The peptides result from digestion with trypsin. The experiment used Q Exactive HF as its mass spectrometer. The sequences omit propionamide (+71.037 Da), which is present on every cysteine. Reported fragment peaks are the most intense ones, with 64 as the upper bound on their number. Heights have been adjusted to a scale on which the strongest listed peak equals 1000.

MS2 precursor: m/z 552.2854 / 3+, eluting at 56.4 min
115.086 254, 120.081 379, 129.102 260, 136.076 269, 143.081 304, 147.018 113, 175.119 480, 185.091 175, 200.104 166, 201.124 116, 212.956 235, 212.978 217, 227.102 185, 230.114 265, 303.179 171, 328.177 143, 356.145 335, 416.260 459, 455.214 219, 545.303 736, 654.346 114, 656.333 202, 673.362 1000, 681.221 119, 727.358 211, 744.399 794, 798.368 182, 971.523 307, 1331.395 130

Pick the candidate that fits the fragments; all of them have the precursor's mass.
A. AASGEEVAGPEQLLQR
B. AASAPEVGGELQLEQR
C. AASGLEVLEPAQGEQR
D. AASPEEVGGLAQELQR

D fits best.

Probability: 99%
Fragment matches: 673.362 = y5; 744.399 = y6; 545.303 = y4; 175.119 = y1; 416.260 = y3; 356.145 = int PEE; 971.523 = y9; 143.081 = b2; 230.114 = b3; 115.086 = a2; 455.214 = int PEEV; 656.333 = y5-NH3; 227.102 = int PE; 798.368 = b9; 185.091 = int SP; 303.179 = y2; 200.104 = int AQ; 328.177 = y5-H2O^2